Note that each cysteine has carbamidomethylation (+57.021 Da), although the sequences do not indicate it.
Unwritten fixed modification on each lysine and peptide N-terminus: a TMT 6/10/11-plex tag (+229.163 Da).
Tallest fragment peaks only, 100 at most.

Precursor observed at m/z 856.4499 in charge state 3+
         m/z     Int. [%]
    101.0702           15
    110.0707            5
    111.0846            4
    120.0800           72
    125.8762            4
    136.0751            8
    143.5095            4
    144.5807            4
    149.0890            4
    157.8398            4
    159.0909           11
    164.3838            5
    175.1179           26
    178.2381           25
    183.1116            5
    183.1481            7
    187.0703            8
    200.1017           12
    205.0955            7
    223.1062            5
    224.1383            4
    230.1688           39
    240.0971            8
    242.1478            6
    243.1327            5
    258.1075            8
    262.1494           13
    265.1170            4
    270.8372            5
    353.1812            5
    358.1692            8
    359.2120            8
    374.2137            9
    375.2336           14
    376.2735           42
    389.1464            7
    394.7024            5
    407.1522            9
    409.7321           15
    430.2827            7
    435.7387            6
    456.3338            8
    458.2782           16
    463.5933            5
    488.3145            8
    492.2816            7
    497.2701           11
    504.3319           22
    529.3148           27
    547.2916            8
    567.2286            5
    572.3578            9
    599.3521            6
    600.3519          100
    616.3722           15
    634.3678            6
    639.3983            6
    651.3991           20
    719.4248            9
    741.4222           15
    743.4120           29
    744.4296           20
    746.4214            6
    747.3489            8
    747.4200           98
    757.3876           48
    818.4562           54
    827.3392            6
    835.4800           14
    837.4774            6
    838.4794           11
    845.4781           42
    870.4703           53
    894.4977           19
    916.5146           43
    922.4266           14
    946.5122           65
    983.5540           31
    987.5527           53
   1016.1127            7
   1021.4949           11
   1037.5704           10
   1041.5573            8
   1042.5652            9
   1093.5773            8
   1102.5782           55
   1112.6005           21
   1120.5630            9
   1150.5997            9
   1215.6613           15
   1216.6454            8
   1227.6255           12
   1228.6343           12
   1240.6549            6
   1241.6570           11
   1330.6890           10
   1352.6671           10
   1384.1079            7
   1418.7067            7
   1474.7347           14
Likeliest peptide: EVAAFAQFGSDLDAATQQLLSR (0.99)
Matched intensity: 57%
Source protein: ATP synthase subunit alpha (ATP5F1A, A0ABI7YD11)
Species: Felis catus
Fragment assignments:
101.07,imm(Q)
120.08,imm(F)
175.12,y1
187.07,int(DA)
200.10,int(AQ)
205.10,int(FG)
230.17,tag ion
242.15,int(QL)
258.11,int(DAA)
262.15,y2
358.17,int(TQQ)
359.21,b1
375.23,y3
407.15,int(FGSD)
430.28,a2
458.28,b2
488.31,y4
529.31,b3
572.36,a4
599.35,y5-NH3
600.35,b4
616.37,y5
719.42,a5
744.43,y6
747.42,b5
818.46,b6
845.48,y7
916.51,y8
946.51,b7
987.55,y9
1093.58,b8
1102.58,y10
1150.60,b9
1215.66,y11
1330.69,y12
1352.67,b11
1474.73,y14

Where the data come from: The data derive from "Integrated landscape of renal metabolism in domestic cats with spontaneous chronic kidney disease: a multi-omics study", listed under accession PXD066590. Material from Felis catus was analysed. The sample: material: kidney cortex. The peptides result from digestion with trypsin. The data come from Orbitrap Fusion Lumos.